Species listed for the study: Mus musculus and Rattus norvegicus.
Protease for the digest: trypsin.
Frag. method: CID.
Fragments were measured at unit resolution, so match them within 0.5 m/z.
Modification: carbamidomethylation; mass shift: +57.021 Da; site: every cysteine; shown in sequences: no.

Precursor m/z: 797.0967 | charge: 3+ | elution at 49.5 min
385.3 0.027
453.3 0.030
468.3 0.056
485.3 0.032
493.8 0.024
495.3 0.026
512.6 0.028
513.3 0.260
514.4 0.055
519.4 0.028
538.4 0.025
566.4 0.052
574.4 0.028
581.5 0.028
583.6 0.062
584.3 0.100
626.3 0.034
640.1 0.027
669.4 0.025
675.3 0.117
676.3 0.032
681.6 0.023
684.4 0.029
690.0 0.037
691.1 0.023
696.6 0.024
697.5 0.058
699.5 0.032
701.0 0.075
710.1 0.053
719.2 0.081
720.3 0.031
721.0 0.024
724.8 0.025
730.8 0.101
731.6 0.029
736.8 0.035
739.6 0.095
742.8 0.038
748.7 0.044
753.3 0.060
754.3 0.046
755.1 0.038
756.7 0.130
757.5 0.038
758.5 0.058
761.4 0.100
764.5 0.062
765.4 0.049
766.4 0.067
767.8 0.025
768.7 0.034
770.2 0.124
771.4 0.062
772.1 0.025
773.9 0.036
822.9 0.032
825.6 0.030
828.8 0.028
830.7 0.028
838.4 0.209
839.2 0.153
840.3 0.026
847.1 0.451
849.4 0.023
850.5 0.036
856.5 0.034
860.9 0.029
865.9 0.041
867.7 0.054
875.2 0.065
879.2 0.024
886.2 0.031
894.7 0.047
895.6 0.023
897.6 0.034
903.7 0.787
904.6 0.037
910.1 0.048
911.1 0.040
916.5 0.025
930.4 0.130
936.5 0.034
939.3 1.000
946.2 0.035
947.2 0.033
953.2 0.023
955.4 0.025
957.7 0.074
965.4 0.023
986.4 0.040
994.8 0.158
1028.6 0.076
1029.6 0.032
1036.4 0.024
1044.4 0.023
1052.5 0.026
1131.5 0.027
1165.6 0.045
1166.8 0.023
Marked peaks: y7 (856.5); y9 (1028.6); y10 (1165.6); y12²⁺ (675.3); y13²⁺ (739.6); y15²⁺ (847.1); y16²⁺ (903.7); y18²⁺ (994.8); b6 (584.3); b7 (697.5); b6-H2O (566.4); b5 or y4 (513.3); y20³⁺ or y13-H2O²⁺ (730.8); y17²⁺ or b18²⁺ (939.3); y9 iso1 (1029.6); y10 iso1 (1166.8)
Call: KAAME[-18.0106]ALQSQALHATSQQPLRK 80%